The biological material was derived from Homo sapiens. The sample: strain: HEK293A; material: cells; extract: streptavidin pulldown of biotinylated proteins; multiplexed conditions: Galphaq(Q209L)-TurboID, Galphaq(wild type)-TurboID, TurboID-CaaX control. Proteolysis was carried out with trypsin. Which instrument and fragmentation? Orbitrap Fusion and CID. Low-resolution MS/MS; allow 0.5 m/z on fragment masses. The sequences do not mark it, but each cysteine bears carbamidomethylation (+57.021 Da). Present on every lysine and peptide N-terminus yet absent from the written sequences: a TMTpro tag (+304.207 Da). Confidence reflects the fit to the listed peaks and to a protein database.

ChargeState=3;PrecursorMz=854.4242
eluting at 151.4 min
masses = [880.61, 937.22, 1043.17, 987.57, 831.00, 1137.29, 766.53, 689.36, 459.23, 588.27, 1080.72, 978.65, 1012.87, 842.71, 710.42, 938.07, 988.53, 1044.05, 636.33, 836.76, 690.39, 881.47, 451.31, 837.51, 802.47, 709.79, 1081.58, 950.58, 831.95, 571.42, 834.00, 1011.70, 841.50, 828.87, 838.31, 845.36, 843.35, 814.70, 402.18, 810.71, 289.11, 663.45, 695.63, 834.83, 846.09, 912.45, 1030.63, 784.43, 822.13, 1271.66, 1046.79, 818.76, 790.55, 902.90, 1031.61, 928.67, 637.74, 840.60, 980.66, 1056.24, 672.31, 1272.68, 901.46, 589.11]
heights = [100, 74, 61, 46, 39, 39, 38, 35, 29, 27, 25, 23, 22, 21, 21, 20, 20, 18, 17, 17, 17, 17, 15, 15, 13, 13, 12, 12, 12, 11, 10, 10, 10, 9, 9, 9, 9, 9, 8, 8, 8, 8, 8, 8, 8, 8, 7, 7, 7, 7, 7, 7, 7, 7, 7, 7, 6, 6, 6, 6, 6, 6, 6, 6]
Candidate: QGDENYMEFLEVLTEGLNR
Assignment confidence: confident, 99%
Molecular formula: C105[13C]7H174N26[15N]2O38S | Calculated mass: 2560.2440 Da | Precursor mass error: +2.6 ppm | Protein match: Solute carrier family 12 member 7 (SLC12A7, Q9Y666) | Location: 1049-1067 | Organism: Homo sapiens
Explained peaks:
289.11: y2
402.18: y3
451.31: y8^2
459.23: y4
588.27: y5
589.11: y5 iso1
672.31: y6-NH3
689.36: y6
690.39: y6 iso1
709.79: b9^2
766.53: b10^2
784.43: y7-H2O
802.47: y7
831.00: b11^2
880.61: b12^2
901.46: y8
937.22: b13^2
987.57: b14^2
1030.63: y9
1043.17: b15-H2O^2
1080.72: b16^2
1137.29: b17^2
1271.66: b8